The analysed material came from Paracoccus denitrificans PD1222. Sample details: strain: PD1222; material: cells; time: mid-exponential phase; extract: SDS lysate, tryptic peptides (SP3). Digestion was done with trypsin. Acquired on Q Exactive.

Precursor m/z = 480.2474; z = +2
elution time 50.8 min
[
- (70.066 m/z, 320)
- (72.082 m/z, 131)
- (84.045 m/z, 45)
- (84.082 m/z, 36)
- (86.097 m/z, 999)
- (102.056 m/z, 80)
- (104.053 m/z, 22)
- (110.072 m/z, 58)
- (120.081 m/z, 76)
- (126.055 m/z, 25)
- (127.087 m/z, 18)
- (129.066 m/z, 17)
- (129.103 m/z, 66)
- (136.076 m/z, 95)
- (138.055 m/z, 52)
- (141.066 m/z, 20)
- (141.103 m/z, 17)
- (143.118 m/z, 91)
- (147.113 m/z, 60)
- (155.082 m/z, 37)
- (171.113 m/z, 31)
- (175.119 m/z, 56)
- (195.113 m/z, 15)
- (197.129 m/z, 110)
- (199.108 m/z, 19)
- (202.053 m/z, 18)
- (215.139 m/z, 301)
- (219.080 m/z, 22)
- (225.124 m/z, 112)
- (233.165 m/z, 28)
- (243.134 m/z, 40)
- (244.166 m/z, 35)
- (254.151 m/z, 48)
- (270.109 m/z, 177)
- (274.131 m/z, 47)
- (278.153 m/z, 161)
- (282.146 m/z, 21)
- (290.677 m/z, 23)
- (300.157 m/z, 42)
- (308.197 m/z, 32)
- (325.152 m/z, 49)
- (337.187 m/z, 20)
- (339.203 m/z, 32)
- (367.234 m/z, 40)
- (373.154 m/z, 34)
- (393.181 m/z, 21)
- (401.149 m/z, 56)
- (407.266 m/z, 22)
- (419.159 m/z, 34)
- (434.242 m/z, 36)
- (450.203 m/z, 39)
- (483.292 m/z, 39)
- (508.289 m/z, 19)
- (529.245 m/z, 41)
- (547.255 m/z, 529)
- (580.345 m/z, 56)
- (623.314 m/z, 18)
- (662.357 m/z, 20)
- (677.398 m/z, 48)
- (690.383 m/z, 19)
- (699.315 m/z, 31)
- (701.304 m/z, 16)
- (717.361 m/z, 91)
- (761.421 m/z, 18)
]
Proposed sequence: ELGLPGDMK
Conf.: secure
Mods: none | Elemental formula: C41H70N10O14S | Mass error: +0.9 ppm | Bond coverage: 7 of 8 | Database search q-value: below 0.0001 | Protein match: Nucleoid-associated protein Pden_3648 (Pden_3648, A1B871) | Location: 102-110 | Organism: Paracoccus denitrificans
Assignments: 70.066 imm P, 84.045 imm E-H2O, 84.082 imm K-NH3, 86.097 imm L/I, 102.056 a1, 104.053 imm M, 127.087 int. PG-CO, 129.103 y1-H2O, 143.118 int. LG-CO, 147.113 y1, 155.082 int. PG, 171.113 int. LG, 215.139 a2, 225.124 b2-H2O, 243.134 b2, 270.109 int. PGD, 274.131 y5++, 278.153 y2, 282.146 b3-H2O, 300.157 b3, 393.181 y3, 401.149 int. PGDM, 450.203 y4, 529.245 y5-H2O, 547.255 y5, 717.361 y7